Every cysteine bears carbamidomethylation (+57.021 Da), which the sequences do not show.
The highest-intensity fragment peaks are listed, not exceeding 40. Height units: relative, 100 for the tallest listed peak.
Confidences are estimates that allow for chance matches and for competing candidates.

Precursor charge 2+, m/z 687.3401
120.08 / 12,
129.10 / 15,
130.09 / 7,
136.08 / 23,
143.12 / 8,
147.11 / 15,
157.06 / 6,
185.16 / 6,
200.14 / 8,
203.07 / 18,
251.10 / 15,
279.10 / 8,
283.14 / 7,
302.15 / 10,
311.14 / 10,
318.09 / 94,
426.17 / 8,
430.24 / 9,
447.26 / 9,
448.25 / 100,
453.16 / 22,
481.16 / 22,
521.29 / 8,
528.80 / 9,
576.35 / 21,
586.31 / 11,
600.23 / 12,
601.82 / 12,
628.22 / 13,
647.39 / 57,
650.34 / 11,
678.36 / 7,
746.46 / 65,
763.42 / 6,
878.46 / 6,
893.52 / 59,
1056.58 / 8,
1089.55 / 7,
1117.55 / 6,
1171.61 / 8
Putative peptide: SDDYFVAKPGFK
Match confidence: 99%
Also possible: none
Mods: none | Molecular formula: C65H92N14O19 | Monoisotopic mass: 1372.6663 Da | Order not fixed by the main ion series: S1-D2, P9-F11
Peak labels: 448.25 is y4+ | 318.09 is b3+ | 746.46 is y7+ | 893.52 is y8+ | 647.39 is y6+ | 136.08 is Y immonium | 481.16 is b4+ | 453.16 is a4+ | 576.35 is y5+ | 203.07 is b2+ | 129.10 is y1-H2O+ | 147.11 is y1+ | 251.10 is internal-DY-CO | 628.22 is b5+ | 120.08 is F immonium | 600.23 is a5+ | 586.31 is y10++ | 311.14 is internal-YF | 302.15 is internal-PGF | 430.24 is y4-H2O+ | 528.80 is y9++ | 447.26 is y8++ | 200.14 is internal-AK | 279.10 is internal-DY | 1056.58 is y9+ | 1171.61 is y10+ | 426.17 is internal-DYF | 130.09 is y1-NH3+ | 283.14 is internal-YF-CO

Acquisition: Conditions of this sample: run type: standard. Ion dissociation was performed by HCD. Material: synthetic peptides.